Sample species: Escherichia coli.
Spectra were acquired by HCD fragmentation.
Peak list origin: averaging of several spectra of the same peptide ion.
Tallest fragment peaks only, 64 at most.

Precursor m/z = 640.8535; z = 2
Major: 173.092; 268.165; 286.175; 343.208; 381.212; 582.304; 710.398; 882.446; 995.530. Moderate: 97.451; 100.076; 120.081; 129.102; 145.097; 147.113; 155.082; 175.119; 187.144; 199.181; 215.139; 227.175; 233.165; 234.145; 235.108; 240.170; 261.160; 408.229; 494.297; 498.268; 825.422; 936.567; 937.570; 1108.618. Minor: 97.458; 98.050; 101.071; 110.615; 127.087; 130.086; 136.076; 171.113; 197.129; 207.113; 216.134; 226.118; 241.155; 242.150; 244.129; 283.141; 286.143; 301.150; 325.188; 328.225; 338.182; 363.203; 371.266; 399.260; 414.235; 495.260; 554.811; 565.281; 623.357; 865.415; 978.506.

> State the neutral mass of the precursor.
1279.692 Da. Working: subtract the proton mass 1.00728 from the m/z, then multiply by 2.

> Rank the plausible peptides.
1. ATILGDKPFYR	firm

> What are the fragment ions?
{"268.165": "b3-H2O+", "882.446": "y7+", "710.398": "y5+", "995.530": "y8+", "582.304": "y4+", "173.092": "b2+", "286.175": "b3+", "175.119": "y1+", "145.097": "a2+", "120.081": "imm. F", "825.422": "y6+", "199.181": "int. IL-CO", "187.144": "int. TI-CO", "1108.618": "y9+", "215.139": "int. TI", "155.082": "b2-H2O+", "498.268": "y8++", "227.175": "int. IL", "216.134": "int. DK-CO", "244.129": "int. DK", "286.143": "int. LGD", "399.260": "b4+", "371.266": "a4+", "554.811": "y9++", "171.113": "int. LG", "978.506": "y8-NH3+", "136.076": "imm. Y", "865.415": "y7-NH3+", "197.129": "int. TI-H2O", "565.281": "y4-NH3+", "301.150": "int. GDK", "338.182": "y2+", "414.235": "int. LGDK", "328.225": "int. TIL"}

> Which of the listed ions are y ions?
y1, y2, y4, y5, y6, y7, y8 and y9.